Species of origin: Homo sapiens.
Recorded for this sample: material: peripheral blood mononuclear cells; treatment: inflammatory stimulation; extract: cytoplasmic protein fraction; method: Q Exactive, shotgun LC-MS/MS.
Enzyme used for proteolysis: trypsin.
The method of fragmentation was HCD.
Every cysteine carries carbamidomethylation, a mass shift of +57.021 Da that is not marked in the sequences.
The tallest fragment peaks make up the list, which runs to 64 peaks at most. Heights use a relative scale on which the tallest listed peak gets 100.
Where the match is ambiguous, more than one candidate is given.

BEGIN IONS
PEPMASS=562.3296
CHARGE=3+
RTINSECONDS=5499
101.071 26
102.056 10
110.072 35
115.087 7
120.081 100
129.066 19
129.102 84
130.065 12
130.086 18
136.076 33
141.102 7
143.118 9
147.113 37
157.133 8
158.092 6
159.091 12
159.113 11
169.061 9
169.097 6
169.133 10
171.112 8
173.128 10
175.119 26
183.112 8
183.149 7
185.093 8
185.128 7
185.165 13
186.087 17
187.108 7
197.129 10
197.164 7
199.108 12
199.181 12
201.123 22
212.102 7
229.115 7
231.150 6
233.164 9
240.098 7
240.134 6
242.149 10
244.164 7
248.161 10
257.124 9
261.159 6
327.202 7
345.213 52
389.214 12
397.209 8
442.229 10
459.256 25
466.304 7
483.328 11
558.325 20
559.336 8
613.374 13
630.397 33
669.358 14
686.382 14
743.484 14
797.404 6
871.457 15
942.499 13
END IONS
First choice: KLLQFLAGQQVNPTK
Match confidence: very strong
Calculated monoisotopic mass: 1683.9672 Da; Mass error: -0.1 ppm; Protein match: Checkpoint protein HUS1 (HUS1, O60921); Species: Homo sapiens; Measured neutral mass: 1683.967 Da
Labelled peaks:
| m/z | ion |
|---|---|
| 120.081 | F immonium |
| 129.102 | y1-H2O |
| 345.213 | y3 |
| 147.113 | y1 |
| 630.397 | b5 |
| 101.071 | Q immonium |
| 459.256 | y4 |
| 558.325 | y5 |
| 129.066 | internal AG |
| 130.086 | y1-NH3 |
| 186.087 | internal GQ |
| 871.457 | y8 |
| 669.358 | y6-NH3 |
| 743.484 | b6 |
| 686.382 | y6 |
| 942.499 | y9 |
| 613.374 | b5-NH3 |
| 199.108 | internal PT |
| 483.328 | b4 |
| 169.133 | b3-H2O 2+ |
| 248.161 | y2 |
| 242.149 | internal LQ |
| 442.229 | y4-NH3 |
| 257.124 | internal QQ |
| 233.164 | b4-H2O 2+ |
| 157.133 | internal LA-CO |
| 171.112 | internal PT-CO |
| 466.304 | b4-NH3 |
| 212.102 | internal NP |
| 185.128 | internal LA |
| 327.202 | y3-H2O |
| 261.159 | internal FL |
| 158.092 | internal GQ-CO |